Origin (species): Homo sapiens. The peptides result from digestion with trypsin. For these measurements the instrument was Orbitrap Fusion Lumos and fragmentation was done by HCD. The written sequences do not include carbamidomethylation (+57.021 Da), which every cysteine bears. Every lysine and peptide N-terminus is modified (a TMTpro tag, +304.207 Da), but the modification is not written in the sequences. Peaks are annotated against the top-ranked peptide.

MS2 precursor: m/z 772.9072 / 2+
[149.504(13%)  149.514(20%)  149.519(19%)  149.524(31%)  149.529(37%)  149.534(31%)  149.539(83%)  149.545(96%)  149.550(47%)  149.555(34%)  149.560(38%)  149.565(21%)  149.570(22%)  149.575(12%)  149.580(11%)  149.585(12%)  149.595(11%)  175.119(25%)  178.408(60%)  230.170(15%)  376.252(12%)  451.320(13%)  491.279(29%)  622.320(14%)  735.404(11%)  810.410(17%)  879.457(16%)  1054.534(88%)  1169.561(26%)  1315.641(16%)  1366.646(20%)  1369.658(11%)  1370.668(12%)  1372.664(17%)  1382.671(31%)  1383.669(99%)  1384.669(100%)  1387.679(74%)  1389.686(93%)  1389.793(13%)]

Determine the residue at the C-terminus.
Residue: arginine (R).

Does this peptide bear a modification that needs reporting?
No modification to report.

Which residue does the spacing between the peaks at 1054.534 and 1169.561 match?
gap=115.027; residue=aspartate (D); residue mass=115.027

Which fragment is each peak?
175.119,y1
376.252,b1
491.279,b2
622.320,b3
735.404,b4
810.410,y8
879.457,b6
1054.534,y10
1169.561,y11

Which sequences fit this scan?
ADMLGSYGSLAR (confidence 0.99)